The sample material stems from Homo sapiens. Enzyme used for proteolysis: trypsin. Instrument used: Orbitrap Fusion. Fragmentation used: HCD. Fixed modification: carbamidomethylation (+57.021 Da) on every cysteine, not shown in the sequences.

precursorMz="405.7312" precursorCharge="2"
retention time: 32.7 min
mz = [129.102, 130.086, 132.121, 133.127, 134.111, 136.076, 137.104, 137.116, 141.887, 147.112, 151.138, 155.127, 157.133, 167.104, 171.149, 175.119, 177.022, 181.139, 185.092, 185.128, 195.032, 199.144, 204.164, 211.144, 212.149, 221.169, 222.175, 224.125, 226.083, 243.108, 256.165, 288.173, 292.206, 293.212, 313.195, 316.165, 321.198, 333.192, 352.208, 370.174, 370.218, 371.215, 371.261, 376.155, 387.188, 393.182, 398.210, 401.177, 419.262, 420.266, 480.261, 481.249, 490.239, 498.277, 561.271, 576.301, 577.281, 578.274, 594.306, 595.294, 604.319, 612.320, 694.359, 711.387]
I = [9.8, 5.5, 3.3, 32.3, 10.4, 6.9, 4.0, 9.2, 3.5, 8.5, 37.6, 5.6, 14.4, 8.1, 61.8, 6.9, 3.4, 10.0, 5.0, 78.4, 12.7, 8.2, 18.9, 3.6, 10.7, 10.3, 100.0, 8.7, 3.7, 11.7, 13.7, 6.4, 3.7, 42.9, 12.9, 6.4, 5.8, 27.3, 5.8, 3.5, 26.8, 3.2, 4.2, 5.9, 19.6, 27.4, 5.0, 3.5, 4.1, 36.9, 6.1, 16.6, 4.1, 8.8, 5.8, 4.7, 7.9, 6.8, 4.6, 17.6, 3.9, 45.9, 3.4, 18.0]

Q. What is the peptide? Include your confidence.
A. VVNQGTGK(+8) - 99%

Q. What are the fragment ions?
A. 137.12: y1-H2O | 155.13: y1 | 171.15: a2 | 199.14: b2 | 212.15: y2 | 313.20: y3 | 352.21: y4-H2O | 370.22: y4 | 401.18: int(NQGT) | 480.26: b5-H2O | 498.28: y5 | 594.31: y6-H2O | 595.29: y6-NH3 | 612.32: y6 | 694.36: y7-NH3 | 711.39: y7

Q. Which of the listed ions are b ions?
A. b2.